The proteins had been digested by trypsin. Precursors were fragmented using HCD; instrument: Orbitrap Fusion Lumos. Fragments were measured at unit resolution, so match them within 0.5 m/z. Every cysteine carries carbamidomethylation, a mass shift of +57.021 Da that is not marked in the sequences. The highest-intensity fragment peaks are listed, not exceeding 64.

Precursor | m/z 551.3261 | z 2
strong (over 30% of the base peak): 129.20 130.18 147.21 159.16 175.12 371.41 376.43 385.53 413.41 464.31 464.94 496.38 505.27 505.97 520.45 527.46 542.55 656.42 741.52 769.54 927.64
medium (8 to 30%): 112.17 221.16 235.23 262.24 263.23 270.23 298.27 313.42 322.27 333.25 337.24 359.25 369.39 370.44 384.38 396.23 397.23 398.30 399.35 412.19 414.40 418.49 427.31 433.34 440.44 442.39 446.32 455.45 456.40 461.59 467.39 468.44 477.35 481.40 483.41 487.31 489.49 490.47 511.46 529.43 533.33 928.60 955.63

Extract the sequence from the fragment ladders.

The precursor sits at m/z 551.3261 with charge 2+, so the neutral mass is 1100.638 Da.

From a start of water plus a proton (19.018), the y ions read from the C-terminal end:
y1 147.21: +128.19 = K/Q
y2 333.25: +186.04 = W
y3 446.32: +113.07 = L/I
Going from the last y ion to the whole peptide (MH+): 655.32 = a gap that this step does not resolve

b series, read from the N-terminus, starting from a proton (1.007):
b2 270.23: +269.22 = possibly L/I + R (order not shown)
b3 398.30: +128.07 = K/Q
b4 527.46: +129.16 = E
b5 656.42: +128.96 = E
b6 769.54: +113.12 = L/I
b7 955.63: +186.09 = W
Final b -> MH+ less water: 128.00 = K/Q

The steps fix <269.22>(K/Q)EELW(K/Q), where a mass stands for residues that they leave open. L is written for L/I.

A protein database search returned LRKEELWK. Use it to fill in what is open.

LR weighs 269.185, for the gap of 269.22.
Whole peptide: calculated 1100.634 Da, measured 1100.638.

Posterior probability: 98%
Assignments: y1-H2O at 129.20 | y1 at 147.21 | immonium W at 159.16 | b2 at 270.23 | y2 at 333.25 | b6²⁺ at 385.53 | b3 at 398.30 | y3 at 446.32 | b4 at 527.46 | precursor-H2O²⁺ at 542.55 | b5 at 656.42 | b6 at 769.54 | b7 at 955.63